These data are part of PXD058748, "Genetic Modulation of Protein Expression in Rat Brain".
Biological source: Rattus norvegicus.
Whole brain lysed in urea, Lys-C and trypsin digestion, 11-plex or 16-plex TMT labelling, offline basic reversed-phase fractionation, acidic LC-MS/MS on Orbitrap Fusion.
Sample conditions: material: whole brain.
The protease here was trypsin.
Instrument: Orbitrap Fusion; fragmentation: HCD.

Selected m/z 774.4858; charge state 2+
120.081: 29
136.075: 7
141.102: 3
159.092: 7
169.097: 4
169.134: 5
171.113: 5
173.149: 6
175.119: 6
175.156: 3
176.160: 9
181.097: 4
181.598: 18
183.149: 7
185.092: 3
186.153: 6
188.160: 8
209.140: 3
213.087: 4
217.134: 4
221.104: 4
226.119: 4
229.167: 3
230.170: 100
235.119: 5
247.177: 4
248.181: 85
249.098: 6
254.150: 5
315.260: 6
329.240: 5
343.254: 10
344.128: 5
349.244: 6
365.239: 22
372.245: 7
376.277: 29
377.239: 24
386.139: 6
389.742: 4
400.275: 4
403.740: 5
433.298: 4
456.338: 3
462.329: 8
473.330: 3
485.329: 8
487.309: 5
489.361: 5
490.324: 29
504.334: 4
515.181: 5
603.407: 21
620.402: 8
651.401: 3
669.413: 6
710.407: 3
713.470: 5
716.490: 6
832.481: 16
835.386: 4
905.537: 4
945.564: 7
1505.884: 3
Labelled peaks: 376.277: y1+ +K(tmt), 489.361: y2+ +L, 620.402: y3+ +M, 832.481: y5+ +PD, 945.564: y6+ +L, 377.239: b1+ +(tmt)-F, 490.324: b2+ +L, 603.407: b3+ +I, 716.490: b4+ +L, 349.244: a1+, 462.329: a2+, 344.128: internal-PDM, 120.081: immonium F, 230.170: cleaved tag
Top candidate: (tmt)-FLILPDMLK(tmt) [99%]
PTMs: a TMT 6/10/11-plex tag on the N-terminus and a TMT 6/10/11-plex tag on K9; Chemical formula: C69[13C]8H128N12[15N]2O16S; Theoretical neutral mass: 1546.9563 Da; Matched intensity: 45%; Cleavages seen: 7 of 8; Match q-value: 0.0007; Species: Rattus norvegicus; Order not fixed by the main ion series: P5-D6